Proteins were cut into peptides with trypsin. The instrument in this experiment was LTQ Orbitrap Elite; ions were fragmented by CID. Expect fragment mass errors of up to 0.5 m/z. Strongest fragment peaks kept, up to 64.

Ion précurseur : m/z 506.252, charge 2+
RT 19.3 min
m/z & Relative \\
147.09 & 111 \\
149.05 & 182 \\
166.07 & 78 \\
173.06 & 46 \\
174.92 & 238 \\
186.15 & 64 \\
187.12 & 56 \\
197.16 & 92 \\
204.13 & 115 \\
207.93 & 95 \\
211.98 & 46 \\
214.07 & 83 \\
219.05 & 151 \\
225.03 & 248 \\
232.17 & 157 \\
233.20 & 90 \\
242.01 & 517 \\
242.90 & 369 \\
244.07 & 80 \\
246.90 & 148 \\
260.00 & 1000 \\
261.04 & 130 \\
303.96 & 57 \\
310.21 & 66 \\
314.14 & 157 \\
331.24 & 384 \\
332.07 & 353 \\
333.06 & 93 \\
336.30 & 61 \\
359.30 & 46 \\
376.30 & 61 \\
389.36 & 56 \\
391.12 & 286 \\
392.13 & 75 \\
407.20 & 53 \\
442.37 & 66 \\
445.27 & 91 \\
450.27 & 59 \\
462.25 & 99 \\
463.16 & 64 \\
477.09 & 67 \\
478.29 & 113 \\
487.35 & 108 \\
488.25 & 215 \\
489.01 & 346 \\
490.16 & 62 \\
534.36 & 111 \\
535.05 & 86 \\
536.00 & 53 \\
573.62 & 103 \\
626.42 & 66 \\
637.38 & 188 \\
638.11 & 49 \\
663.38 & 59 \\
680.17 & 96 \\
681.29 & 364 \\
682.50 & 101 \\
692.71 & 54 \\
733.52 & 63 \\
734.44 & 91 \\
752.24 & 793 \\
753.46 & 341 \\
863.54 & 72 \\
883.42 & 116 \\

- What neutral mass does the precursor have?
  The m/z less the proton mass (1.00728), all multiplied by 2, is 1010.489 Da.

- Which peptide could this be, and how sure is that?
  {"MQAFSDKGK": 0.99}

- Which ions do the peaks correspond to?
  147.09,y1
204.13,y2
534.36,y5
681.29,y6
752.24,y7
260.00,b2
331.24,b3
478.29,b4
680.17,b6
186.15,y2-H2O
734.44,y7-H2O
863.54,y8-NH3
242.01,b2-H2O
232.17,a2
450.27,a4
314.14,b3-NH3 or y3-H2O

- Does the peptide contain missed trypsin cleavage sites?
  1, C-terminal to K7.